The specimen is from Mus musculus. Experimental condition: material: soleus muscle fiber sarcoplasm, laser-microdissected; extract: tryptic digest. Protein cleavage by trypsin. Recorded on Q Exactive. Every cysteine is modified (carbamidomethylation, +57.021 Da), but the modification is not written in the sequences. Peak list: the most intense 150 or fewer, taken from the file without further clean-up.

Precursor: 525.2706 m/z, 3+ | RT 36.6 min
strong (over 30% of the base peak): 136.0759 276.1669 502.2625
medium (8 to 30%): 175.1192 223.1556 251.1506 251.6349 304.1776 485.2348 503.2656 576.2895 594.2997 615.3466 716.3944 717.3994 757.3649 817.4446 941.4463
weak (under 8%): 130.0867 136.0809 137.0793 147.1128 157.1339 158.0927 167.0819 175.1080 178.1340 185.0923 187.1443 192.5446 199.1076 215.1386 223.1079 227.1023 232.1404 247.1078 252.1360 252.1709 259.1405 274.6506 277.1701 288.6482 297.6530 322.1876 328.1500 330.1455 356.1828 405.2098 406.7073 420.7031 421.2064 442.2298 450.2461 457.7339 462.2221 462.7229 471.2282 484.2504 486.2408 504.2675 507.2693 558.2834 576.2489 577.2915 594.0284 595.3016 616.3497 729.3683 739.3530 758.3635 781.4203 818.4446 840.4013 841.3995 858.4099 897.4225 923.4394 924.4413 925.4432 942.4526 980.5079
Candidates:
1. HLAQGSYTTLPETR (99%)
PTMs: none
Mass error: +0.2 ppm
Matched intensity: 88%
Backbone bonds with an ion: 12 of 13
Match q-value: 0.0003
Taxon: Mus musculus
Precursor neutral mass: 1572.790 Da
Residues whose order the peaks leave open: H1-L2
Marked peaks: 502.26 y4; 276.17 y2; 136.08 immonium Y; 716.39 y6; 594.30 b6; 503.27 y4 M+1; 576.29 b6-H2O; 251.15 b2; 615.35 y5; 817.44 y7; 251.63 y4(2+); 941.45 b9-H2O; 223.16 a2; 757.36 b7; 175.12 y1; 304.18 b3-H2O; 717.40 y6 M+1; 485.23 y4-NH3; 595.30 b6 M+1; 739.35 b7-H2O; 507.27 b5; 405.21 y3; 840.40 b8-H2O; 450.25 b4; 577.29 b6-H2O M+1; 616.35 y5 M+1; 322.19 b3; 471.23 b9-H2O(2+); 942.45 b9-H2O M+1; 288.65 b6-H2O(2+); 227.10 internal PE; 818.44 y7 M+1; 277.17 y2 M+1; 758.36 b7 M+1; 841.40 b8-H2O M+1; 729.37 a7; 259.14 y2-NH3; 504.27 y4 M+2; 484.25 y4-H2O; 980.51 y8; 137.08 immonium Y M+1; 199.11 internal PE-CO; 858.41 b8; 297.65 b6(2+); 252.14 y4(2+) M+1; 486.24 y4-NH3 M+1; 158.09 y1-NH3; 187.14 internal TL-CO; 420.70 b8-H2O(2+); 328.15 internal PET; 215.14 internal TL